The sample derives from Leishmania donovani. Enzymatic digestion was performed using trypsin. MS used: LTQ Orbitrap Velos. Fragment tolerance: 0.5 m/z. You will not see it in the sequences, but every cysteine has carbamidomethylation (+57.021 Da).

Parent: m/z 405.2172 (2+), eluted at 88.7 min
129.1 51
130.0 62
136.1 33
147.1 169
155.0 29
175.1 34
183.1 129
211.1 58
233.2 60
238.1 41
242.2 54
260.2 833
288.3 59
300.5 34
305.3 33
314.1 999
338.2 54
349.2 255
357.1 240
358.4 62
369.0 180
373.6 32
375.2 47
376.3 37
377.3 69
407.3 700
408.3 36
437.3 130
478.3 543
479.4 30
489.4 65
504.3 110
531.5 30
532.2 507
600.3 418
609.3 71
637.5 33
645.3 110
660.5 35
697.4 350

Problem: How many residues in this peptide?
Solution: 7 residues long.

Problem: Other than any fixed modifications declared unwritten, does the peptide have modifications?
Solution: The answer is no.

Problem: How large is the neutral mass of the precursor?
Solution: 808.420 Da, i.e. (m/z − 1.00728) × 2.

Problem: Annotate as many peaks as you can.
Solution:
- y1+ +K, 147.1
- y2+ +L, 260.2
- y3+ +F, 407.3
- y4+ +A, 478.3
- y5+ +M, 609.3
- y5++, 305.3
- y1-H2O+, 129.1
- y1-NH3+, 130.0
- y2-H2O+, 242.2
- b2-H2O+, 183.1
- b3-H2O+, 314.1
- b5-H2O+, 532.2
- b6-H2O+, 645.3
- y3+ M+1, 408.3
- y4+ M+1, 479.4

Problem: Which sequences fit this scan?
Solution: EAMAFLK
Probability: 0.99
Also possible: n/a

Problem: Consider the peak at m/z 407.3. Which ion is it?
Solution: The annotation at m/z 407.3 is y3+, which stands for the last 3 residues (FLK), charge 1+.